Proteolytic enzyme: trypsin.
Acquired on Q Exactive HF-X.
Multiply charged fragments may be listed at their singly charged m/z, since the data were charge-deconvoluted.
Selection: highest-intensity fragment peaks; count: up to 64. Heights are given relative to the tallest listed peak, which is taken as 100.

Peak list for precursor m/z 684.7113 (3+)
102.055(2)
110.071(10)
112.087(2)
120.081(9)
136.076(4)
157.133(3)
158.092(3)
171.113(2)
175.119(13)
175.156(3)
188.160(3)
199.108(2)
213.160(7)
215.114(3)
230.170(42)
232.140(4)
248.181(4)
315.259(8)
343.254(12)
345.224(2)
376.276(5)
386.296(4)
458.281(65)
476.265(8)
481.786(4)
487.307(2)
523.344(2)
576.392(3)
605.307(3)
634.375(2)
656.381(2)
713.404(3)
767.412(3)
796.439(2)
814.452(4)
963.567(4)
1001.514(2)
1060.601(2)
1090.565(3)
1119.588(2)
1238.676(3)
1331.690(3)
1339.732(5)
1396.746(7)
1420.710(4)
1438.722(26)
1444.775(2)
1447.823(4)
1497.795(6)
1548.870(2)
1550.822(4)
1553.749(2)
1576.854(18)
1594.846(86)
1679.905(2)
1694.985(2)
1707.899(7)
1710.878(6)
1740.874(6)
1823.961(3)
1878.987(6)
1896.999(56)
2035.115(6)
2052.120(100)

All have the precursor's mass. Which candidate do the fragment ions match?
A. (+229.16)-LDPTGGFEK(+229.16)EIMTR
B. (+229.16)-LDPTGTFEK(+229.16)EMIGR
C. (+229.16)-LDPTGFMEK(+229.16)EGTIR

Choice B ((+229.16)-LDPTGTFEK(+229.16)EMIGR).

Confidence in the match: secure
Fragment ions: [(175.119, "y1"), (232.140, "y2"), (345.224, "y3"), (476.265, "y4"), (605.307, "y5"), (481.786, "y6^2"), (1238.676, "y8"), (1339.732, "y9"), (1396.746, "y10"), (1497.795, "y11"), (1594.846, "y12"), (343.254, "b1"), (458.281, "b2"), (656.381, "b4"), (713.404, "b5"), (814.452, "b6"), (1090.565, "b8"), (1447.823, "b9"), (1576.854, "b10"), (1707.899, "b11"), (158.092, "y1-17"), (215.114, "y2-17"), (796.439, "b6-18"), (315.259, "a1"), (1548.870, "a10"), (1679.905, "a11"), (2052.120, "p"), (171.113, "internal IG"), (199.108, "internal PT"), (487.307, "internal EK(+229.16)"), (634.375, "internal FEK(+229.16)"), (102.055, "E immonium"), (112.087, "R-17 immonium"), (120.081, "F immonium"), (230.170, "intact tag")]